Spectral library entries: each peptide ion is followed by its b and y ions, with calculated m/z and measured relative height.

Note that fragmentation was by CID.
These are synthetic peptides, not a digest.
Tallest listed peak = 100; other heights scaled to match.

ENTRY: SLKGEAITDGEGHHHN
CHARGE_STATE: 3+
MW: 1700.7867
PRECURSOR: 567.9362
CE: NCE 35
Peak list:
- 201.123 | 5.7 [b2];
- 204.093 | 1.3 [y3^2];
- 258.145 | 3.7 [b5^2];
- 270.120 | 16.7 [y2];
- 272.622 | 2.3 [y4^2];
- 301.133 | 5.1 [y5^2];
- 329.218 | 2.7 [b3];
- 350.205 | 1.9 [b7^2];
- 386.240 | 6.7 [b4];
- 394.165 | 34.8 [y7^2];
- 400.729 | 3.4 [b8^2];
- 407.179 | 13.6 [y3];
- 451.679 | 5.9 [y8^2];
- 458.243 | 1.6 [b9^2];
- 486.753 | 12.1 [b10^2];
- 515.282 | 18.4 [b5];
- 544.237 | 20.4 [y4];
- 551.275 | 20.9 [b11^2];
- 558.745 | 100.0 [y10^2];
- 586.320 | 11.4 [b6];
- 594.263 | 9.8 [y11^2];
- 601.259 | 11.3 [y5];
- 648.315 | 16.9 [b13^2];
- 658.784 | 3.8 [y12^2];
- 687.295 | 51.3 [y13^2];
- 699.404 | 14.9 [b7];
- 730.302 | 7.4 [y6];
- 751.343 | 63.9 [y14^2];
- 785.374 | 7.4 [b15^2];
- 787.323 | 11.9 [y7];
- 800.451 | 4.5 [b8];
- 902.350 | 7.1 [y8];
- 915.478 | 17.9 [b9];
- 972.500 | 1.3 [b10];
- 1003.398 | 4.3 [y9];
- 1101.542 | 1.2 [b11];
- 1158.564 | 0.7 [b12];
- 1295.623 | 0.2 [b13]
//

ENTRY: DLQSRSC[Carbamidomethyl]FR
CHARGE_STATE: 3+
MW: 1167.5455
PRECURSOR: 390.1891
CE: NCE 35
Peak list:
- 175.119 | 1.6 [y1];
- 229.118 | 19.8 [b2];
- 285.129 | 0.3 [y4^2];
- 300.659 | 2.2 [b5^2];
- 322.187 | 1.4 [y2];
- 344.175 | 2.1 [b6^2];
- 357.177 | 5.2 [b3];
- 363.179 | 4.6 [y5^2];
- 406.695 | 52.3 [y6^2];
- 424.190 | 0.6 [b7^2];
- 444.209 | 0.7 [b4];
- 470.725 | 100.0 [y7^2];
- 482.218 | 0.9 [y3];
- 497.724 | 0.7 [b8^2];
- 527.267 | 1.1 [y8^2];
- 569.250 | 3.1 [y4];
- 600.310 | 0.6 [b5];
- 725.351 | 0.1 [y5];
- 847.373 | 0.1 [b7]
//

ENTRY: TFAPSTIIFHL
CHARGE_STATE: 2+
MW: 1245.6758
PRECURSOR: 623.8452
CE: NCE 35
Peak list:
- 249.123 | 39.5 [b2];
- 269.161 | 1.6 [y2];
- 320.160 | 35.2 [b3];
- 372.226 | 0.1 [y6^2];
- 415.742 | 0.2 [y7^2];
- 416.229 | 4.1 [y3];
- 417.213 | 1.5 [b4];
- 464.269 | 26.0 [y8^2];
- 499.787 | 69.3 [y9^2];
- 504.245 | 0.9 [b5];
- 529.313 | 14.3 [y4];
- 558.298 | 10.0 [b10^2];
- 573.321 | 1.1 [y10^2];
- 605.293 | 8.2 [b6];
- 642.397 | 4.0 [y5];
- 718.377 | 5.0 [b7];
- 743.445 | 2.8 [y6];
- 830.477 | 3.4 [y7];
- 831.461 | 3.9 [b8];
- 927.530 | 100.0 [y8];
- 978.529 | 1.1 [b9];
- 998.567 | 62.6 [y9];
- 1115.588 | 0.3 [b10];
- 1145.635 | 0.3 [y10]
//

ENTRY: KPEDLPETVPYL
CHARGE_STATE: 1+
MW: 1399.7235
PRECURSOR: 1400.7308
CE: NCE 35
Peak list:
- 392.218 | 0.3 [y3];
- 470.225 | 0.9 [b4];
- 491.286 | 0.3 [y4];
- 583.309 | 4.7 [b5];
- 592.334 | 0.2 [y5];
- 680.361 | 0.7 [b6];
- 721.377 | 0.2 [y6];
- 809.404 | 4.8 [b7];
- 818.429 | 5.7 [y7];
- 910.452 | 5.2 [b8];
- 931.513 | 5.2 [y8];
- 1009.520 | 100.0 [b9];
- 1046.540 | 0.4 [y9];
- 1106.573 | 1.9 [b10];
- 1175.583 | 1.0 [y10];
- 1269.636 | 10.3 [b11];
- 1272.636 | 1.1 [y11]
//

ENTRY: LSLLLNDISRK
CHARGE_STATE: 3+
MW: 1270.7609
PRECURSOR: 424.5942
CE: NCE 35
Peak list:
- 147.113 | 0.2 [y1];
- 195.627 | 0.1 [y3^2];
- 201.123 | 18.4 [b2];
- 252.169 | 3.2 [y4^2];
- 303.214 | 0.2 [y2];
- 309.682 | 0.7 [y5^2];
- 314.207 | 2.6 [b3];
- 366.704 | 5.5 [y6^2];
- 390.246 | 4.1 [y3];
- 423.246 | 0.1 [y7^2];
- 427.292 | 0.2 [b4];
- 479.788 | 40.6 [y8^2];
- 503.330 | 1.9 [y4];
- 540.376 | 0.6 [b5];
- 563.335 | 0.2 [b10^2];
- 579.846 | 100.0 [y10^2];
- 618.357 | 2.2 [y5];
- 654.419 | 0.1 [b6];
- 732.400 | 0.8 [y6];
- 769.445 | 1.0 [b7];
- 845.484 | 0.2 [y7];
- 882.529 | 0.1 [b8];
- 958.568 | 0.1 [y8]
//

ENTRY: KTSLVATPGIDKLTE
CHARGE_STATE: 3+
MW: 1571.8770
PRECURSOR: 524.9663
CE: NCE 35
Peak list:
- 148.060 | 0.6 [y1];
- 159.095 | 0.1 [b3^2];
- 215.637 | 0.2 [b4^2];
- 230.150 | 0.3 [b2];
- 249.108 | 4.0 [y2];
- 265.171 | 0.3 [b5^2];
- 300.689 | 0.8 [b6^2];
- 303.161 | 0.9 [y5^2];
- 317.182 | 0.1 [b3];
- 351.213 | 5.7 [b7^2];
- 359.703 | 2.1 [y6^2];
- 362.192 | 0.6 [y3];
- 388.213 | 0.2 [y7^2];
- 399.740 | 0.9 [b8^2];
- 428.250 | 5.1 [b9^2];
- 430.266 | 1.4 [b4];
- 436.740 | 100.0 [y8^2];
- 484.792 | 5.3 [b10^2];
- 490.287 | 2.5 [y4];
- 529.334 | 3.4 [b5];
- 542.306 | 1.4 [b11^2];
- 572.316 | 1.2 [y11^2];
- 600.372 | 8.2 [b6];
- 605.314 | 11.5 [y5];
- 606.353 | 7.9 [b12^2];
- 628.858 | 0.6 [y12^2];
- 662.895 | 10.9 [b13^2];
- 672.374 | 1.1 [y13^2];
- 701.419 | 37.3 [b7];
- 713.419 | 24.1 [b14^2];
- 718.398 | 2.8 [y6];
- 722.898 | 2.5 [y14^2];
- 775.420 | 7.1 [y7];
- 798.472 | 0.2 [b8];
- 855.493 | 2.3 [b9];
- 872.472 | 10.7 [y8];
- 968.578 | 0.1 [b10];
- 973.520 | 0.1 [y9];
- 1044.557 | 0.1 [y10];
- 1083.604 | 0.1 [b11];
- 1143.626 | 0.1 [y11];
- 1211.699 | 0.1 [b12]
//

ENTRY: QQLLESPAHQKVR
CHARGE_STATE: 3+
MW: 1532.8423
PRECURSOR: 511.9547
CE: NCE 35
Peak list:
- 175.119 | 4.5 [y1];
- 257.124 | 6.1 [b2];
- 274.187 | 1.9 [y2];
- 334.204 | 3.4 [y5^2];
- 369.722 | 2.4 [y6^2];
- 370.208 | 2.3 [b3];
- 402.282 | 1.9 [y3];
- 418.248 | 17.6 [y7^2];
- 461.764 | 86.3 [y8^2];
- 483.293 | 11.4 [b4];
- 502.762 | 71.1 [b9^2];
- 526.286 | 100.0 [y9^2];
- 530.341 | 1.5 [y4];
- 582.828 | 69.5 [y10^2];
- 612.335 | 7.4 [b5];
- 639.370 | 43.0 [y11^2];
- 667.400 | 5.2 [y5];
- 680.373 | 3.8 [b12^2];
- 699.367 | 1.7 [b6];
- 703.399 | 5.1 [y12^2];
- 738.437 | 3.1 [y6];
- 796.420 | 1.5 [b7];
- 835.490 | 0.5 [y7];
- 867.457 | 7.1 [b8]
//

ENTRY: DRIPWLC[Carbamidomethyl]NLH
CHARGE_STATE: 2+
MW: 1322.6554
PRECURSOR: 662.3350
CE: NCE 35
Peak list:
- 269.161 | 6.2 [y2];
- 272.135 | 15.8 [b2];
- 334.679 | 0.7 [b5^2];
- 383.204 | 6.5 [y3];
- 385.219 | 18.2 [b3];
- 391.221 | 2.6 [b6^2];
- 470.229 | 3.7 [y7^2];
- 471.237 | 5.7 [b7^2];
- 482.272 | 5.1 [b4];
- 528.258 | 13.5 [b8^2];
- 543.234 | 25.3 [y4];
- 584.800 | 22.8 [b9^2];
- 604.821 | 100.0 [y9^2];
- 656.318 | 2.0 [y5];
- 668.352 | 13.0 [b5];
- 781.436 | 47.3 [b6];
- 842.398 | 6.7 [y6];
- 939.451 | 37.5 [y7];
- 941.466 | 18.3 [b7];
- 1052.535 | 9.0 [y8];
- 1055.509 | 28.8 [b8];
- 1168.593 | 96.2 [b9];
- 1208.636 | 0.1 [y9]
//

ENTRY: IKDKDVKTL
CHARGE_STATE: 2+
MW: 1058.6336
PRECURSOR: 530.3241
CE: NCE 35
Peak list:
- 233.150 | 10.9 [y2];
- 242.186 | 38.6 [b2];
- 243.158 | 5.9 [b4^2];
- 350.205 | 0.7 [b6^2];
- 357.213 | 23.1 [b3];
- 361.245 | 5.8 [y3];
- 414.253 | 34.5 [b7^2];
- 460.313 | 22.9 [y4];
- 464.777 | 52.3 [b8^2];
- 473.782 | 45.3 [y8^2];
- 485.308 | 16.8 [b4];
- 575.340 | 9.2 [y5];
- 600.335 | 17.0 [b5];
- 699.404 | 13.0 [b6];
- 703.435 | 25.5 [y6];
- 818.462 | 100.0 [y7];
- 827.499 | 43.0 [b7];
- 928.546 | 0.5 [b8];
- 946.557 | 2.6 [y8]
//

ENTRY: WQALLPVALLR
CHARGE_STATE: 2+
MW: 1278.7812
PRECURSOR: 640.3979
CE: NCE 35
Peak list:
- 286.200 | 0.1 [y5^2];
- 288.203 | 3.3 [y2];
- 315.145 | 36.6 [b2];
- 386.182 | 20.7 [b3];
- 391.268 | 0.1 [y7^2];
- 401.287 | 2.0 [y3];
- 447.810 | 0.4 [y8^2];
- 472.324 | 2.7 [y4];
- 483.329 | 1.0 [y9^2];
- 499.266 | 19.6 [b4];
- 547.358 | 2.0 [y10^2];
- 571.393 | 0.7 [y5];
- 612.350 | 38.6 [b5];
- 668.445 | 80.9 [y6];
- 709.403 | 0.3 [b6];
- 781.529 | 41.4 [y7];
- 808.472 | 0.8 [b7];
- 879.509 | 1.3 [b8];
- 894.614 | 30.1 [y8];
- 965.651 | 100.0 [y9];
- 992.593 | 2.8 [b9];
- 1093.709 | 0.9 [y10];
- 1105.677 | 1.0 [b10]
//

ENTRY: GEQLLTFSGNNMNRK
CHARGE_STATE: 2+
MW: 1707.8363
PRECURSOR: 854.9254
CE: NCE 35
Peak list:
- 303.214 | 1.8 [y2];
- 315.130 | 13.6 [b3];
- 417.206 | 5.3 [y7^2];
- 417.257 | 5.3 [y3];
- 428.214 | 13.5 [b4];
- 460.722 | 0.7 [y8^2];
- 534.256 | 2.2 [y9^2];
- 541.298 | 10.3 [b5];
- 548.297 | 5.2 [y4];
- 584.780 | 6.0 [y10^2];
- 641.322 | 10.7 [y11^2];
- 642.346 | 8.4 [b6];
- 662.340 | 6.7 [y5];
- 697.864 | 11.0 [y12^2];
- 761.893 | 25.9 [y13^2];
- 776.383 | 9.3 [y6];
- 781.873 | 13.4 [b14^2];
- 789.414 | 7.3 [b7];
- 826.415 | 23.8 [y14^2];
- 833.405 | 35.4 [y7];
- 876.446 | 2.1 [b8];
- 920.437 | 56.6 [y8];
- 933.468 | 1.0 [b9];
- 1047.510 | 0.8 [b10];
- 1067.505 | 57.1 [y9];
- 1161.553 | 1.5 [b11];
- 1168.553 | 100.0 [y10];
- 1281.637 | 28.7 [y11];
- 1292.594 | 1.8 [b12];
- 1394.721 | 6.3 [y12];
- 1406.637 | 0.7 [b13];
- 1522.779 | 1.0 [y13];
- 1562.738 | 2.7 [b14]
//

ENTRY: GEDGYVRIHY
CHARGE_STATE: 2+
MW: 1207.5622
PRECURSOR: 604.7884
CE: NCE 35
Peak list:
- 182.081 | 0.5 [y1];
- 187.071 | 1.7 [b2];
- 302.098 | 2.4 [b3];
- 319.140 | 9.7 [y2];
- 344.200 | 0.3 [y5^2];
- 359.120 | 1.2 [b4];
- 389.180 | 0.3 [b7^2];
- 425.732 | 2.1 [y6^2];
- 432.224 | 3.6 [y3];
- 445.722 | 0.4 [b8^2];
- 454.243 | 44.9 [y7^2];
- 511.756 | 31.3 [y8^2];
- 514.251 | 100.0 [b9^2];
- 522.183 | 3.3 [b5];
- 576.278 | 2.6 [y9^2];
- 588.325 | 15.9 [y4];
- 621.251 | 0.8 [b6];
- 687.394 | 20.8 [y5];
- 777.353 | 7.5 [b7];
- 850.457 | 9.0 [y6];
- 890.437 | 18.7 [b8];
- 907.478 | 5.9 [y7];
- 1022.505 | 6.3 [y8];
- 1027.496 | 2.9 [b9]
//

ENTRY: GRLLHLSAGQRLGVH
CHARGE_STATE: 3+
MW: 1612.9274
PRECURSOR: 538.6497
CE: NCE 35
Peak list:
- 156.077 | 4.2 [y1];
- 164.111 | 0.1 [b3^2];
- 213.129 | 0.2 [y4^2];
- 214.130 | 0.6 [b2];
- 255.145 | 0.7 [y2];
- 289.182 | 9.3 [b5^2];
- 291.180 | 0.2 [y5^2];
- 312.167 | 1.5 [y3];
- 327.214 | 0.8 [b3];
- 345.724 | 7.6 [b6^2];
- 355.209 | 0.8 [y6^2];
- 383.720 | 1.8 [y7^2];
- 389.240 | 13.5 [b7^2];
- 419.238 | 2.4 [y8^2];
- 424.759 | 3.7 [b8^2];
- 425.251 | 4.2 [y4];
- 440.298 | 3.6 [b4];
- 453.269 | 2.8 [b9^2];
- 462.754 | 6.4 [y9^2];
- 517.299 | 5.2 [b10^2];
- 519.296 | 6.6 [y10^2];
- 577.357 | 15.2 [b5];
- 581.352 | 2.0 [y5];
- 587.826 | 1.7 [y11^2];
- 595.349 | 6.1 [b11^2];
- 644.368 | 1.4 [y12^2];
- 651.891 | 2.9 [b12^2];
- 680.402 | 10.9 [b13^2];
- 690.441 | 3.0 [b6];
- 700.910 | 4.3 [y13^2];
- 709.410 | 4.5 [y6];
- 729.936 | 100.0 [b14^2];
- 766.432 | 8.5 [y7];
- 777.473 | 0.7 [b7];
- 837.469 | 7.2 [y8];
- 848.510 | 0.4 [b8];
- 905.532 | 0.4 [b9];
- 924.501 | 10.8 [y9];
- 1033.590 | 0.1 [b10];
- 1037.585 | 1.0 [y10];
- 1174.644 | 0.1 [y11];
- 1287.728 | 0.1 [y12];
- 1359.797 | 0.1 [b13]
//

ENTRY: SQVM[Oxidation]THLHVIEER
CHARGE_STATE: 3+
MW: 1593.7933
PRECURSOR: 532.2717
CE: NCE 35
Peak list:
- 175.119 | 4.2 [y1];
- 216.098 | 30.7 [b2];
- 217.106 | 5.1 [y3^2];
- 273.648 | 0.3 [y4^2];
- 304.162 | 20.8 [y2];
- 315.166 | 7.6 [b3];
- 323.182 | 1.3 [y5^2];
- 350.658 | 1.0 [b6^2];
- 391.711 | 8.1 [y6^2];
- 407.200 | 0.6 [b7^2];
- 433.204 | 5.6 [y3];
- 448.253 | 8.7 [y7^2];
- 462.202 | 12.3 [b4];
- 475.729 | 14.4 [b8^2];
- 516.783 | 16.1 [y8^2];
- 525.263 | 8.0 [b9^2];
- 546.288 | 20.7 [y4];
- 563.249 | 1.1 [b5];
- 567.307 | 25.8 [y9^2];
- 640.824 | 100.0 [y10^2];
- 645.357 | 17.6 [y5];
- 646.327 | 21.6 [b11^2];
- 700.308 | 3.2 [b6];
- 710.848 | 8.0 [b12^2];
- 754.388 | 1.5 [y12^2];
- 782.416 | 5.7 [y6];
- 813.392 | 3.1 [b7];
- 895.500 | 2.5 [y7];
- 950.451 | 1.6 [b8];
- 1032.558 | 1.0 [y8];
- 1049.520 | 0.2 [b9];
- 1133.606 | 0.5 [y9];
- 1162.604 | 0.1 [b10]
//